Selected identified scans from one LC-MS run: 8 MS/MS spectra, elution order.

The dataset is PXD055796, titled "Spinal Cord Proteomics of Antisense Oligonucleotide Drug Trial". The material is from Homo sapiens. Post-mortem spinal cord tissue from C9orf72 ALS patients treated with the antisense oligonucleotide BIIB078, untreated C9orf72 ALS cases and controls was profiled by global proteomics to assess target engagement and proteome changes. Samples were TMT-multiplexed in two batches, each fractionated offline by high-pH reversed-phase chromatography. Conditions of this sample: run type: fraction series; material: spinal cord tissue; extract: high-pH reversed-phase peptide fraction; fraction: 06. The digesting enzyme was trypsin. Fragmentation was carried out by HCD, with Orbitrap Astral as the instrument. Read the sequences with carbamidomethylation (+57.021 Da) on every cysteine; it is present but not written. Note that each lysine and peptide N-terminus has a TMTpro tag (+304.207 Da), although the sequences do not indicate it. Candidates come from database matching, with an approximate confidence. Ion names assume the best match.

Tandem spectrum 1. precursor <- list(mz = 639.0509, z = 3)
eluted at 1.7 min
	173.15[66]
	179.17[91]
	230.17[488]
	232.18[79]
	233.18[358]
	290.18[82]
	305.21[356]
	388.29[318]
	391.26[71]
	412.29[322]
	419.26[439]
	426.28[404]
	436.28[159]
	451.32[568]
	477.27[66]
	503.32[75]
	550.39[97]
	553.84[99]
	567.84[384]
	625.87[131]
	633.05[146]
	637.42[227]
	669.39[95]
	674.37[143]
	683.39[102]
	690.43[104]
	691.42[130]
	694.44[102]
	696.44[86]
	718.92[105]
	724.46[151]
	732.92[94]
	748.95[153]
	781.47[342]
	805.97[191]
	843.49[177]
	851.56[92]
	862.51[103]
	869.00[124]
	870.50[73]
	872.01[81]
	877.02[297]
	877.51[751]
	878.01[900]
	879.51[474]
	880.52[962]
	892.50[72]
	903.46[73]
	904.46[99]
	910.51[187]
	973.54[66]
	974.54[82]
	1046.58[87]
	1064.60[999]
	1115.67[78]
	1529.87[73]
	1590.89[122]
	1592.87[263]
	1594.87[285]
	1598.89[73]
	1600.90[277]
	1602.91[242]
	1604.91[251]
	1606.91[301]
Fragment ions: tag ion = 305.21, a1 = 391.26, b1 = 419.26, b2²⁺ = 426.28, y1 = 451.32, b4²⁺ = 503.32, y2 = 550.39, b5²⁺ = 567.84, precursor-H2O³⁺ = 633.05, y3 = 637.42, b8-H2O²⁺ = 674.37, b8²⁺ = 683.39, y4 = 724.46, b9²⁺ = 732.92, y9²⁺ = 748.95, y5 = 781.47, b2 = 851.56, y6-H2O = 892.50, y6 = 910.51, y8-H2O = 1046.58, y8 = 1064.60
Top candidate: NKPGEGSSVK (prob. 99%)
Formula: C65[13C]21H146N16[15N]6O25; Explained intensity: 36%; Backbone bonds with an ion: 8 of 9; Protein's organism: Homo sapiens; Neutral mass: 1914.131 Da

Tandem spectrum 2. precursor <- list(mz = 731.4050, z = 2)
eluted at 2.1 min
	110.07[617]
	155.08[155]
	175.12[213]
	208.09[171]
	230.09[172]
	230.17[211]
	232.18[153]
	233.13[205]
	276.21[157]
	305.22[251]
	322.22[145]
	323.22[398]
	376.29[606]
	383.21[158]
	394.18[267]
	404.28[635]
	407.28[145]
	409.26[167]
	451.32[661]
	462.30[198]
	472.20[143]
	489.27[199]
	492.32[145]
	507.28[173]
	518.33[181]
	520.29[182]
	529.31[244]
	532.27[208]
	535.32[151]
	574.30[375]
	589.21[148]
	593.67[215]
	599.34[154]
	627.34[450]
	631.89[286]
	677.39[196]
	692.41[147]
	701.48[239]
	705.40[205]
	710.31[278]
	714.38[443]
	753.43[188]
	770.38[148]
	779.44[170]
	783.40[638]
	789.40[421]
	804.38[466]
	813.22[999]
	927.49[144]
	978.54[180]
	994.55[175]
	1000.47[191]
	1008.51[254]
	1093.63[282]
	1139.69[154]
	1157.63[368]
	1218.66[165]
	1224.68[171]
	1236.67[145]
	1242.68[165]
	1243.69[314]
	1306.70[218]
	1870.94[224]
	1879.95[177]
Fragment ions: a1 = 376.29, b1 = 404.28, y1 = 451.32, b2 = 535.32, y5 = 927.49
Top candidate: VMNSQM[+15.9949]K (prob. 90%)
Formula: C49[13C]14H110N12[15N]4O18S2; Explained intensity: 13%; Backbone bonds with an ion: 3 of 6; Protein's organism: Homo sapiens; Neutral mass: 1460.795 Da

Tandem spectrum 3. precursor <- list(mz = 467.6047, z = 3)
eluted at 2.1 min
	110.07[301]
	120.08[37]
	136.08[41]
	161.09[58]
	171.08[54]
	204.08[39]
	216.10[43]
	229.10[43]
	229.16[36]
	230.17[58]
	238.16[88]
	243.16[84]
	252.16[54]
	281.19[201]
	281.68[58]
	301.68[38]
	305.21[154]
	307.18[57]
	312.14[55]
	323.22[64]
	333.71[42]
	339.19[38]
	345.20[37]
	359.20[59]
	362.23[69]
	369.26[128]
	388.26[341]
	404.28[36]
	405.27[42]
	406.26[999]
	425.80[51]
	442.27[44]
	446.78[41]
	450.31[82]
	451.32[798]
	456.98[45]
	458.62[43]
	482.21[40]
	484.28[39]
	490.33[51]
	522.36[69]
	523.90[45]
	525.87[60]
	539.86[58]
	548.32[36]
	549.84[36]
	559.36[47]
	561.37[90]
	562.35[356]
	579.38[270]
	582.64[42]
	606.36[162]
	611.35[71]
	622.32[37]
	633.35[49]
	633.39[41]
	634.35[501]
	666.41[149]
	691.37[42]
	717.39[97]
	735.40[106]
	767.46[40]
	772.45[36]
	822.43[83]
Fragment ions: SQ internal = 216.10, PM internal = 229.10, y2-NH3²⁺ = 281.68, tag ion = 305.21, y3²⁺ = 333.71, b1 = 406.26, y1 = 451.32, y2-H2O = 561.37, y2-NH3 = 562.35, y2 = 579.38, a3 = 606.36, b3 = 634.35, y3 = 666.41, b4-H2O = 717.39, b4 = 735.40, y4 = 767.46, b5 = 822.43
Top candidate: TPMTSQK (prob. 95%)
Formula: C48[13C]14H107N11[15N]4O18S; Explained intensity: 56%; Backbone bonds with an ion: 5 of 6; Protein's organism: Homo sapiens; Neutral mass: 1399.792 Da

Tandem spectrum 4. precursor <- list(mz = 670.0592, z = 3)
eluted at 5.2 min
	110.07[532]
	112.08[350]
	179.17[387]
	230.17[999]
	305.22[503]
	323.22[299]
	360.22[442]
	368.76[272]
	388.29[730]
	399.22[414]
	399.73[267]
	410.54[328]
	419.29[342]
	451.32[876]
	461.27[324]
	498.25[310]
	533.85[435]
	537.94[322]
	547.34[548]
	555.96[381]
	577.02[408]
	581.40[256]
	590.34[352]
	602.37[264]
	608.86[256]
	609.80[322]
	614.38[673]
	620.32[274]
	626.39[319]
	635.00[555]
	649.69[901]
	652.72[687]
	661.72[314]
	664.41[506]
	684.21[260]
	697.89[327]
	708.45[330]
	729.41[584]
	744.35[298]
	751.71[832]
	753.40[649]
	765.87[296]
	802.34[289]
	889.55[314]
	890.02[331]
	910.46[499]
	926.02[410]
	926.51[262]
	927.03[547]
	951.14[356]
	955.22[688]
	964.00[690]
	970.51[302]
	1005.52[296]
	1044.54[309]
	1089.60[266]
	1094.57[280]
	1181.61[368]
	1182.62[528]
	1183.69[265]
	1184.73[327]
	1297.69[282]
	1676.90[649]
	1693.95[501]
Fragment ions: tag ion = 305.22, y1 = 451.32, b4²⁺ = 547.34, y2 = 614.38, b6²⁺ = 697.89, y3 = 729.41, y5 = 1044.54
Top candidate: KQVEWDYK (prob. 90%)
Formula: C75[13C]21H149N15[15N]6O24; Explained intensity: 14%; Backbone bonds with an ion: 5 of 7; Protein's organism: Homo sapiens; Neutral mass: 2007.156 Da

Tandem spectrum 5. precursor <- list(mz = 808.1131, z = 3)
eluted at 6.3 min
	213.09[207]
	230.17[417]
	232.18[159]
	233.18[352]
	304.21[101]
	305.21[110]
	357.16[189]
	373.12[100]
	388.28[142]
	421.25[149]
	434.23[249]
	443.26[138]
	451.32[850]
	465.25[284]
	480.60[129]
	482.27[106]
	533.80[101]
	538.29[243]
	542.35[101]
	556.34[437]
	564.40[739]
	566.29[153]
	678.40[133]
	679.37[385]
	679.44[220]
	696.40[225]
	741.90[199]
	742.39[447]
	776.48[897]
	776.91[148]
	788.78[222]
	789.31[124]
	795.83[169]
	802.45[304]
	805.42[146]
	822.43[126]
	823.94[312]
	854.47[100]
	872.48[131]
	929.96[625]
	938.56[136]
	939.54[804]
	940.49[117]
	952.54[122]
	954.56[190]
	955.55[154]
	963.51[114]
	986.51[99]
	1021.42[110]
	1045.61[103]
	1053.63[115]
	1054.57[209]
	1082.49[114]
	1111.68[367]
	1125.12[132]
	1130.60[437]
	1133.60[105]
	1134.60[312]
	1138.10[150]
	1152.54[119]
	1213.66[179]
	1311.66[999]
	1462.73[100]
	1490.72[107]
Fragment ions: PD internal = 213.09, tag ion = 305.21, PCD internal = 373.12, y1 = 451.32, b1 = 465.25, a2 = 538.29, b4²⁺ = 556.34, y2 = 564.40, b2 = 566.29, b3 = 679.37, y3 = 679.44, b7²⁺ = 742.39, y4 = 776.48, precursor-NH3³⁺ = 802.45, KPCD internal = 805.42, b8²⁺ = 823.94, y9²⁺ = 872.48, b10²⁺ = 929.96, y5 = 939.54, b11²⁺ = 986.51, y6 = 1054.57, b4 = 1111.68, y8 = 1311.66
Top candidate: CTLKPCDYPDIK (prob. 99%)
Formula: C89[13C]21H179N19[15N]6O30S2; Explained intensity: 58%; Backbone bonds with an ion: 10 of 11; Protein's organism: Homo sapiens; Neutral mass: 2421.317 Da

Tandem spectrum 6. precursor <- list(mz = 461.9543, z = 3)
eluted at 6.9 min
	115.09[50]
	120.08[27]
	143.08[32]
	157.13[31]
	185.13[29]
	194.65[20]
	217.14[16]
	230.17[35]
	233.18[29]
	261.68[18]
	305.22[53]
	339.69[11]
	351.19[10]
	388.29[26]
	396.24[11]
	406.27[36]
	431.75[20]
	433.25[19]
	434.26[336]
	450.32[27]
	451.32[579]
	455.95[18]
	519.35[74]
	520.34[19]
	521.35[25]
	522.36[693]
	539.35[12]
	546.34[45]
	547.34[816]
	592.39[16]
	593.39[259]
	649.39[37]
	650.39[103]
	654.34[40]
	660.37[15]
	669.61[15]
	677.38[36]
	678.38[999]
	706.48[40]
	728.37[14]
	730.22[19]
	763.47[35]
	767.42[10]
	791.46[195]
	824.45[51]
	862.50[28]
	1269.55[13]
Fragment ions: AA-CO internal = 115.09, AA internal = 143.08, LA-CO internal = 157.13, LA internal = 185.13, y2²⁺ = 261.68, tag ion = 305.22, a1 = 406.27, b1 = 434.26, y1 = 451.32, precursor-H2O³⁺ = 455.95, a2 = 519.35, y2 = 522.36, b2 = 547.34, y3 = 593.39, a3 = 650.39, b3-H2O = 660.37, b3 = 678.38, y4 = 706.48, a4 = 763.47, b4 = 791.46, b5 = 862.50
Top candidate: EIMLAAK (prob. 99%)
Formula: C50[13C]14H112N10[15N]4O16S; Explained intensity: 88%; Backbone bonds with an ion: 6 of 6; Protein's organism: Homo sapiens; Neutral mass: 1382.841 Da

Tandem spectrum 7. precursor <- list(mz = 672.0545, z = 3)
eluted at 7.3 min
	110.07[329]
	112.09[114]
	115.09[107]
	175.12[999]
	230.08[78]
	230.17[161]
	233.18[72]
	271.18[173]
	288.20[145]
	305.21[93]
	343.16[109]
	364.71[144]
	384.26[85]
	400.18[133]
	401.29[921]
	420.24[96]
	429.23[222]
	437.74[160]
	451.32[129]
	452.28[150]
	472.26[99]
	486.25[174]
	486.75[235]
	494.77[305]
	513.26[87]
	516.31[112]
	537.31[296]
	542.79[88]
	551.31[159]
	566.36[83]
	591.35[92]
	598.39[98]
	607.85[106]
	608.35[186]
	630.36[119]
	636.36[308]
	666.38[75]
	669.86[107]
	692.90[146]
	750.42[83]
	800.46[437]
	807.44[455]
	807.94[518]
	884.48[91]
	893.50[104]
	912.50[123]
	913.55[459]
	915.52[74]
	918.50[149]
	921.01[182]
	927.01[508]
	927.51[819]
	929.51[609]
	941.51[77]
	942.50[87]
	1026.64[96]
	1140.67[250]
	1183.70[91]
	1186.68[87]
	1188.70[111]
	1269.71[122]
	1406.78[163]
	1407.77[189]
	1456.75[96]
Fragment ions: imm. H = 110.07, imm. R-NH3 = 112.09, y1 = 175.12, ND internal = 230.08, y2-NH3 = 271.18, y2 = 288.20, tag ion = 305.21, IND internal = 343.16, b3-NH3²⁺ = 364.71, y3-NH3 = 384.26, GIND internal = 400.18, y3 = 401.29, b4-NH3²⁺ = 429.23, b4²⁺ = 437.74, b1 = 452.28, b5-NH3²⁺ = 486.25, b5²⁺ = 494.77, y4 = 516.31, b6-NH3²⁺ = 542.79, b6²⁺ = 551.31, b2-NH3 = 591.35, b7²⁺ = 607.85, y5 = 630.36, b8²⁺ = 636.36, precursor-NH3³⁺ = 666.38, b9²⁺ = 692.90, y7 = 800.46, b11²⁺ = 807.44, b11²⁺ M+1 = 807.94, y8 = 913.55, y9 = 1026.64, y10 = 1140.67, y11 = 1269.71, y12 = 1406.78, y12 M+1 = 1407.77
Top candidate: FRHENIIGINDIIR (prob. 99%)
Formula: C84[13C]7H149N25[15N]2O24; Explained intensity: 62%; Backbone bonds with an ion: 13 of 13; Protein's organism: Homo sapiens; Neutral mass: 2013.142 Da

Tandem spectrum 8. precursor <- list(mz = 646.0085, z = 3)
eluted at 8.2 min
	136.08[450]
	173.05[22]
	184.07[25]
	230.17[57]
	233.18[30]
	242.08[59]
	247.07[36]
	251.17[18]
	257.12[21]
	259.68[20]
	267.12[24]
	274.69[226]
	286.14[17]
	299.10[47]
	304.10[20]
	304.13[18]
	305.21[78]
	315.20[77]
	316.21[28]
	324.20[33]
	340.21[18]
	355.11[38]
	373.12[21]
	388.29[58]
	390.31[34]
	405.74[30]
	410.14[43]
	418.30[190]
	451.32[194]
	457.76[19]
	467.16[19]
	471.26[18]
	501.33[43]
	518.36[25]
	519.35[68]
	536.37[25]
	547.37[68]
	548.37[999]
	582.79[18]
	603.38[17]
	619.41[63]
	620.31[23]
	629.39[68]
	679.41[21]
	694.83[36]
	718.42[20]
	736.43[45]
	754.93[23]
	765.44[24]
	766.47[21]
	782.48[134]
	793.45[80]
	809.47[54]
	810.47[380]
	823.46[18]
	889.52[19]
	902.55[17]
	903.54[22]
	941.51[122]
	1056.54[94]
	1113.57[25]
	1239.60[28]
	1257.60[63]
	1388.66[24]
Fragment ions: imm. Y = 136.08, DG internal = 173.05, MD internal = 247.07, y2²⁺ = 274.69, MDG internal = 304.10, tag ion = 305.21, y3²⁺ = 340.21, a1 = 390.31, YMD internal = 410.14, b1 = 418.30, y1 = 451.32, YMDG internal = 467.16, b2-H2O = 501.33, b2 = 519.35, y2 = 548.37, a3 = 619.41, b3-H2O = 629.39, y3 = 679.41, y4-H2O = 718.42, y4 = 736.43, a4 = 782.48, b4-NH3 = 793.45, b4 = 810.47, y5 = 823.46, b5 = 941.51, b6 = 1056.54, b7 = 1113.57, b9-H2O = 1239.60, b9 = 1257.60, b10 = 1388.66
Top candidate: LTQYMDGSGMPK (prob. 99%)
Formula: C72[13C]14H140N16[15N]4O25S2; Explained intensity: 78%; Backbone bonds with an ion: 10 of 11; Protein's organism: Homo sapiens; Neutral mass: 1935.004 Da